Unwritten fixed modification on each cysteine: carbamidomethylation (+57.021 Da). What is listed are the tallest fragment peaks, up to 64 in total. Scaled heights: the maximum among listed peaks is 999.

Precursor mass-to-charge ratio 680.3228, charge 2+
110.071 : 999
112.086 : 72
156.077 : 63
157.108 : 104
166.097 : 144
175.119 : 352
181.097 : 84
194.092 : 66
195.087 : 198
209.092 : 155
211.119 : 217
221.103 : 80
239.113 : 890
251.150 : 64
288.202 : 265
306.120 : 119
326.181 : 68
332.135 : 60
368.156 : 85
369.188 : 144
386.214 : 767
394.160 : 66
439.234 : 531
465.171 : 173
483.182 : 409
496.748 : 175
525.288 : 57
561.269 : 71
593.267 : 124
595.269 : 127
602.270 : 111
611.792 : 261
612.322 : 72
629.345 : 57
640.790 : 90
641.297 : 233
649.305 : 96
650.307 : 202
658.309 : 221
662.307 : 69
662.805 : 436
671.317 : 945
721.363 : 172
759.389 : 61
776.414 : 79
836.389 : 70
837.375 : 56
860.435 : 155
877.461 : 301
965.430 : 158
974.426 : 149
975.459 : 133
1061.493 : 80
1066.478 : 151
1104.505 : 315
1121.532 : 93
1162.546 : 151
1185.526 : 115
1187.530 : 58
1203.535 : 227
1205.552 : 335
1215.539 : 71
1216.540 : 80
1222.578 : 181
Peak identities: y1 at 175.119, y4 at 386.214, y6 at 629.345, y7 at 776.414, y8 at 877.461, y8^2+ at 439.234, y9^2+ at 496.748, y10 at 1121.532, y10^2+ at 561.269, y11 at 1222.578, y11^2+ at 611.792, b2 at 239.113, b3 at 368.156, b4 at 483.182, b8 at 974.426, b11 at 1185.526, b11^2+ at 593.267, y1-18 at 157.108, y4-17 at 369.188, y5-17 at 525.288, y6-17 at 612.322, y7-17 at 759.389, y8-17 at 860.435, y9-17 at 975.459, y10-17 at 1104.505, y11-17 at 1205.552, b2-18 at 221.103, b4-18 at 465.171, a2 at 211.119, p-18^2+ at 671.317, imm. H at 110.071, imm. R-17 at 112.086
Best match: HTEN(deam)TFSRPGGR, probability 99%
Theoretical neutral mass: 1358.6327 Da
Bonds covered: 8 of 11
Species: Homo sapiens
Observed mass: 1358.631 Da

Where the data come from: Biological source: Homo sapiens. Recorded for this sample: clinical group: histologically normal; time: adult; material: gallbladder; extract: basic reversed-phase peptide fractionation; method: basic reversed-phase fractionation, LTQ Orbitrap Elite; fraction: 16. Proteolytic enzyme: trypsin. Fragmentation was carried out by HCD.